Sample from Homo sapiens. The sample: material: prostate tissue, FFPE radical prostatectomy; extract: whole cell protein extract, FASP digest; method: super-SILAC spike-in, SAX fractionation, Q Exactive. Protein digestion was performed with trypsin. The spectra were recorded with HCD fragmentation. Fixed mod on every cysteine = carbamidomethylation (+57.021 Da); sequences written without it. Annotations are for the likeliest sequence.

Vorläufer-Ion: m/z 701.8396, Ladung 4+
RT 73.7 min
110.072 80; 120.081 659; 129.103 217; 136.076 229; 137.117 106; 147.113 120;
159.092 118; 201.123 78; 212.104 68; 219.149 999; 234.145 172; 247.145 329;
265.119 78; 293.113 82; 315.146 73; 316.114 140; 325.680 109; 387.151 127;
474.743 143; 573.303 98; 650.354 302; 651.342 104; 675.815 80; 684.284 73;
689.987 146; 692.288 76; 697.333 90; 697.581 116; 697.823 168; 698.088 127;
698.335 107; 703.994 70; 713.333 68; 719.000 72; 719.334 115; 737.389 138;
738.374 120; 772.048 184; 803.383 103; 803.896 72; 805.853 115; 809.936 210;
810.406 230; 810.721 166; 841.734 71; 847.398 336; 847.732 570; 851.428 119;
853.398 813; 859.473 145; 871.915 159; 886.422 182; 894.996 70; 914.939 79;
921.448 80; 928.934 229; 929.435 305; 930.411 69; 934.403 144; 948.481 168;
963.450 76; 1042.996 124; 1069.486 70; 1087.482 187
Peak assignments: 110.072: H immonium, 120.081: F immonium, 129.103: y1-H2O, 136.076: Y immonium, 147.113: y1, 159.092: W immonium, 212.104: int. PN, 219.149: a2, 234.145: y2, 247.145: b2, 325.680: y6²⁺, 474.743: y9²⁺, 650.354: y6, 689.987: b17³⁺, 697.333: p-H2O⁴⁺, 697.581: p-NH3⁴⁺, 719.000: b18³⁺, 719.334: b18³⁺ M+1, 737.389: y7, 738.374: y19³⁺, 772.048: y20³⁺, 803.383: y14²⁺, 851.428: y8, 853.398: y22³⁺, 871.915: y15²⁺, 886.422: y23³⁺, 921.448: y16²⁺, 928.934: b15²⁺, 929.435: b15²⁺ M+1, 948.481: y9, 963.450: b8, 1042.996: y18²⁺, 1069.486: b18-NH3²⁺
Ranked matches:
1. FVEDTKNEVHEREGWPNSPYGVSK	firm, 99%
PTMs: none
Chemical formula: C124H182N34O41
Calculated monoisotopic mass: 2803.3202 Da
Precursor error: +3.2 ppm
Matched intensity: 63%
Bond coverage: 14 of 23
Source protein: Carbonyl reductase [NADPH] 3 (CBR3, O75828)
Taxon: Homo sapiens
Stretches of unproven order: E3-D4, N7-E8, E11-W15, P19-V22